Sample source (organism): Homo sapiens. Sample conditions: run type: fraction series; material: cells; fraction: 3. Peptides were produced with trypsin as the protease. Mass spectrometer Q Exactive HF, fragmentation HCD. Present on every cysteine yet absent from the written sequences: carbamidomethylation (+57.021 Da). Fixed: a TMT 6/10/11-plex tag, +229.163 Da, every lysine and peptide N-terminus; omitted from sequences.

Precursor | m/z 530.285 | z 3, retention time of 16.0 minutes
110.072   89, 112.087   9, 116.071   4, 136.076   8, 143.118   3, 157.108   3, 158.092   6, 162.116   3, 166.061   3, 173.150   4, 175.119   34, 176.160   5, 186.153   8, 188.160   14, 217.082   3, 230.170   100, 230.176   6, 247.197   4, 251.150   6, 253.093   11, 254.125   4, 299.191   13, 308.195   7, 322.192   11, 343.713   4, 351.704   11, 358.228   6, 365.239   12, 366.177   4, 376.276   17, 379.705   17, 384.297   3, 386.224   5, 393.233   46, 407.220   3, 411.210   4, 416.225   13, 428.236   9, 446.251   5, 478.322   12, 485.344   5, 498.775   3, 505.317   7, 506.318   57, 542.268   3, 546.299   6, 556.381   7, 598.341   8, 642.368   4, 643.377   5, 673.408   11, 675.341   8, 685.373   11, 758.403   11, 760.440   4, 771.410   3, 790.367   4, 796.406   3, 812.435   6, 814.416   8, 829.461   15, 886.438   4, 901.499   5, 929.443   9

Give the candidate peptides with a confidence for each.
YLHDESGLNRR
P(correct): 99%

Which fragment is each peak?
110.072 [immonium H], 112.087 [immonium R-NH3], 136.076 [immonium Y], 157.108 [y1-H2O], 158.092 [y1-NH3], 175.119 [y1], 217.082 [int ES], 230.170 [whole tag], 251.150 [int LH], 253.093 [int HD], 322.192 [b3 2+], 351.704 [y6 2+], 365.239 [a1], 366.177 [int LHD], 379.705 [b4 2+], 393.233 [b1], 407.220 [y7-H2O 2+], 416.225 [y7 2+], 428.236 [y3-NH3], 478.322 [a2], 506.318 [b2], 542.268 [y9 2+], 598.341 [y5-NH3], 643.377 [b3], 685.373 [y6-NH3], 758.403 [b4], 814.416 [y7-NH3], 929.443 [y8-NH3]